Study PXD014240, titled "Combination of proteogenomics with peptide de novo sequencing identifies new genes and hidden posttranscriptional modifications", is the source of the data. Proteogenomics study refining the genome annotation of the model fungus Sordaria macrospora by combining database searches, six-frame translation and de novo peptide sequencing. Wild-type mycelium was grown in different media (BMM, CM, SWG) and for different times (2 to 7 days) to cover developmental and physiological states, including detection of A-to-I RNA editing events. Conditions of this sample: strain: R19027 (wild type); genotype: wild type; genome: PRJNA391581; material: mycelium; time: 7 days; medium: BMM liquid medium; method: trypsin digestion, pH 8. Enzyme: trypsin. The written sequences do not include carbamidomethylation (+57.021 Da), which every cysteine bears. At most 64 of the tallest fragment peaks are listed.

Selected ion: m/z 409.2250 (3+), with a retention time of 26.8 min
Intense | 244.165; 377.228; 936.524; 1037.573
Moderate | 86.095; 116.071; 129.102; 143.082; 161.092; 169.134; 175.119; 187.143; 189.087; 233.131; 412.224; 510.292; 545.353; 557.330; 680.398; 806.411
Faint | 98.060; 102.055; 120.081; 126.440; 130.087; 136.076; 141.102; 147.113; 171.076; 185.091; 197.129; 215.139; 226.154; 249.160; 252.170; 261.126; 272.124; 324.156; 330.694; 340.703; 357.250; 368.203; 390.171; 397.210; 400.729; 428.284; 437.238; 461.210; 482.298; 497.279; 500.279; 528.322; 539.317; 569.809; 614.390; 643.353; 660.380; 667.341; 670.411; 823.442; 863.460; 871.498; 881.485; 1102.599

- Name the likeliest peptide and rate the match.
  STTLYDTLRR [99%]

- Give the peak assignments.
  - 86.095: Imm-L/I
- 136.076: Imm-Y
- 161.092: a2
- 171.076: b2-H2O
- 175.119: y1
- 187.143: int. TL-CO
- 189.087: b2
- 197.129: int. TL-H2O
- 215.139: int. TL
- 272.124: b3-H2O
- 330.694: y5(2+)
- 412.224: y6(2+)
- 510.292: y8-H2O(2+)
- 528.322: y4-NH3
- 545.353: y4
- 569.809: y9(2+)
- 643.353: y5-NH3
- 660.380: y5
- 806.411: y6-NH3
- 823.442: y6
- 936.524: y7
- 1037.573: y8
Probable second peptide in the scan: M(+15.99)LEALPK, charge 2, m/z 409.23; its peaks: y1 147.113, y2 244.165, b2 261.126, y3 357.250, b3 390.171, y4 428.284, b4 461.210, y5 557.330, y6 670.411